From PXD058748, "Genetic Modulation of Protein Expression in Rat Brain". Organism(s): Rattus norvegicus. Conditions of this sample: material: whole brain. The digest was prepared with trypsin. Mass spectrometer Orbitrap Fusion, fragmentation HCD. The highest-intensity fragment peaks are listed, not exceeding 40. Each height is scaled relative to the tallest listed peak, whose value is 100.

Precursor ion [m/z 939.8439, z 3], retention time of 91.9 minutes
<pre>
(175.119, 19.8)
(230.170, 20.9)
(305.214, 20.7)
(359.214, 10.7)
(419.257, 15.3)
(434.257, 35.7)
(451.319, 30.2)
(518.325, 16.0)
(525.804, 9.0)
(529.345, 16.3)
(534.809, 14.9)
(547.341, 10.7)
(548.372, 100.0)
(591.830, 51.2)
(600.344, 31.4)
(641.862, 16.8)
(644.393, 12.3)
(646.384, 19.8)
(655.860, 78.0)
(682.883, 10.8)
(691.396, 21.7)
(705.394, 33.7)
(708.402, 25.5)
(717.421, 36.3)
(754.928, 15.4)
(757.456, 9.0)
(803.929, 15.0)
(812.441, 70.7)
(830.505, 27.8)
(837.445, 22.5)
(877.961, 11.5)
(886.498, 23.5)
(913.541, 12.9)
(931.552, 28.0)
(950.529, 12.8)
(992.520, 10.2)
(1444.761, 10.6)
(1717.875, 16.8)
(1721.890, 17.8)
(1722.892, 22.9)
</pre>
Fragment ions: y1 = 451.319, y2 = 548.372, y3 = 708.402, y4 = 837.445, y5 = 950.529, b1 = 419.257, b2 = 518.325, b3 = 646.384, b4 = 717.421, b5 = 830.505, b6 = 931.552, b7^2 = 534.809, b8^2 = 591.830, b9^2 = 655.860, b10^2 = 705.394, b11^2 = 754.928, b12^2 = 812.441, b13^2 = 877.961, b6-H2O = 913.541, b7-H2O^2 = 525.804, b12-NH3^2 = 803.929, intact tag = 305.214
Sequence: (+304.21)-NVQALTHNQVVDMLIEC(+57.02)PK(+304.21) 0.99
Mods: a TMTpro tag on the N-terminus, carbamidomethylation on C17 and a TMTpro tag on K19
Theoretical neutral mass: 2816.5174 Da
Measured neutral mass: 2816.510 Da
Order not shown by the fragments: none
Likely also present: (+304.21)-ELGSSVDEVEQLIR, charge 2, m/z 939.51; its peaks: y1 = 175.119, y4 = 529.345, b2 = 547.341, b4 = 691.396, y6 = 757.456, y7 = 886.498, b7 = 992.520, y13 = 1444.761